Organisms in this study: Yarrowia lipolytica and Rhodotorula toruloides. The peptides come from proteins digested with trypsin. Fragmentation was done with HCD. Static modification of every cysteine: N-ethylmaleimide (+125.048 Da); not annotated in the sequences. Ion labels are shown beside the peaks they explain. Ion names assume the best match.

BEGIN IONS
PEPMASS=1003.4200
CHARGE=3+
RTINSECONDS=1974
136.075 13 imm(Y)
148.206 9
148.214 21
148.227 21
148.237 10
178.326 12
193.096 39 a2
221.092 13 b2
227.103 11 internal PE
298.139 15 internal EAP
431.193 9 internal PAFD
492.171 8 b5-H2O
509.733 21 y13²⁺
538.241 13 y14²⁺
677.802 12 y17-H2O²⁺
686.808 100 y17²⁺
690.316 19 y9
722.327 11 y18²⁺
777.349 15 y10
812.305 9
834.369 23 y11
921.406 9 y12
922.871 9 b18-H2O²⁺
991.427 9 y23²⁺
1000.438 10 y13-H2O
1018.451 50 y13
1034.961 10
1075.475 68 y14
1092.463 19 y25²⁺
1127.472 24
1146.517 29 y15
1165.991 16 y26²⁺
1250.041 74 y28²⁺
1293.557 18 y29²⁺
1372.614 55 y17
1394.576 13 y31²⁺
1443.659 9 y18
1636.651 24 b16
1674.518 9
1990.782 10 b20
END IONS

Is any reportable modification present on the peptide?
No, none.

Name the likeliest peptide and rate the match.
GYSDSPAFDSHQGSEAPEAGPSGSGSGGGGGNK - 99%

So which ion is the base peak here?
The ion observed at m/z 686.808 is y17²⁺. It represents the last 17 residues (PEAGPSGSGSGGGGGNK), charge 2+.

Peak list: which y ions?
y9, y10, y11, y12, y13, y14, y15, y17, y18, y23, y25, y26, y28, y29 and y31.